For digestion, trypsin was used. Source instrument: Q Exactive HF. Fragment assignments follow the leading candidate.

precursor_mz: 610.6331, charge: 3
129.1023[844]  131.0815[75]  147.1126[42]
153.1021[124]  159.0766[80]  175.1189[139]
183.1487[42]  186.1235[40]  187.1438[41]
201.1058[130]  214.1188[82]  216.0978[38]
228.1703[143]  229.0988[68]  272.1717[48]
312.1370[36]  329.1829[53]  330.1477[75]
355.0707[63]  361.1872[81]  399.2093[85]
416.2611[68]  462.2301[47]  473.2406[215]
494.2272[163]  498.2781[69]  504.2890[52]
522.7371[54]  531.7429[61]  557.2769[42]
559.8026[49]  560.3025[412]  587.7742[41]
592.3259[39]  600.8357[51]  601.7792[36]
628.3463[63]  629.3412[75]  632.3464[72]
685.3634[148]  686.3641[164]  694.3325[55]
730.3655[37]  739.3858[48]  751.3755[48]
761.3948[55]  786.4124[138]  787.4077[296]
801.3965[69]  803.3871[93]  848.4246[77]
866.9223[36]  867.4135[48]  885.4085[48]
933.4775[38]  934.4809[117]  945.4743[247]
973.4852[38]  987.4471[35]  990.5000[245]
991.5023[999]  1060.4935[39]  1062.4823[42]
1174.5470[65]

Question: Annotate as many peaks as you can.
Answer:
| m/z | ion |
|---|---|
| 175.1189 | y1 |
| 201.1058 | a2 |
| 229.0988 | b2 |
| 312.1370 | b3-H2O |
| 329.1829 | int. TIN |
| 330.1477 | b3 |
| 473.2406 | y8²⁺ |
| 504.2890 | y4 |
| 557.2769 | b5 |
| 587.7742 | y10²⁺ |
| 632.3464 | y5 |
| 694.3325 | y12²⁺ |
| 761.3948 | y6 |
| 801.3965 | y14²⁺ |
| 848.4246 | y7 |
| 866.9223 | y15²⁺ |
| 867.4135 | b8-H2O |
| 885.4085 | b8 |
| 945.4743 | y8 |
| 1060.4935 | y9 |
| 1174.5470 | y10 |

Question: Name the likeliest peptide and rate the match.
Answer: PMTINVNDPSEQSNKR
Estimated confidence: 99%

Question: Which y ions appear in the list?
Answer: y1, y4, y5, y6, y7, y8, y9, y10, y12, y14 and y15.

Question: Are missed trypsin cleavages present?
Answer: 1, located after K15.

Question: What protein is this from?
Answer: Uncharacterized protein (A0A7M7QHZ9), residues 99 to 114 (not unique: other genes encoding it, 1).

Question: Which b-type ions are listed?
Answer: b2, b3, b5 and b8.